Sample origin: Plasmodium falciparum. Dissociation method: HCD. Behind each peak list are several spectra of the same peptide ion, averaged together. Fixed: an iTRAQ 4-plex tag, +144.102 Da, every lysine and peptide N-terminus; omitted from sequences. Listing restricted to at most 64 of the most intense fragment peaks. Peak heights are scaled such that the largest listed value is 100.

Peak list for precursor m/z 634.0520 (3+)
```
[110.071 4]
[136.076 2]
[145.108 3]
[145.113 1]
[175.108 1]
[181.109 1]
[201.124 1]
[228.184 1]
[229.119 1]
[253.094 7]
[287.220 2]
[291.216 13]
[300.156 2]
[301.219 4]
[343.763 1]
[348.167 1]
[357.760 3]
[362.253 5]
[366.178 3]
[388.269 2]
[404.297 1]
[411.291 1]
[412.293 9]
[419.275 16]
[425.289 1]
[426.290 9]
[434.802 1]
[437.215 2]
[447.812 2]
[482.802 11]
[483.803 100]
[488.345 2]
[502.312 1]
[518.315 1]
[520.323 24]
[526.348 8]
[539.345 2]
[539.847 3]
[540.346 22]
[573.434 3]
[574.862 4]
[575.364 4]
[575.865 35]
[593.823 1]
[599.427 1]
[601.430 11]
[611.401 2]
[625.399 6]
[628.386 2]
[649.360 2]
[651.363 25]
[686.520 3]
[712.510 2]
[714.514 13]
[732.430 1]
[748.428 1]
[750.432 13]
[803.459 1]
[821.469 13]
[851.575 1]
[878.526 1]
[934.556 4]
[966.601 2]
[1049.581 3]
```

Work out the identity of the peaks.
291.216 y1, 362.253 y2, 419.275 y3, 520.323 y4, 651.363 y5, 750.432 y6, 821.469 y7, 934.556 y8, 1049.581 y9, 593.823 y10++, 488.345 b2, 601.430 b3, 301.219 b3++, 714.514 b4, 357.760 b4++, 851.575 b5, 426.290 b5++, 966.601 b6, 483.803 b6++, 540.346 b7++, 575.865 b8++, 625.399 b9++, 502.312 y4-H2O, 803.459 y7-H2O, 573.434 a3, 686.520 a4, 201.124 internal DI-CO, 229.119 internal DI, 253.094 internal HD, 300.156 internal DIA, 366.178 internal IHD, 437.215 internal HDIA, 110.071 Imm-H, 145.108 cleaved tag

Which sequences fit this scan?
#1 KALIHDIAVMTGAK	99%

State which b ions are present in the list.
b2, b3, b4, b5, b6, b7, b8 and b9.

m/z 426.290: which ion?
Identity of m/z 426.290: b5++ - the first 5 residues (KALIH), charge 2+.

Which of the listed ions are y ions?
y1, y2, y3, y4, y5, y6, y7, y8, y9 and y10.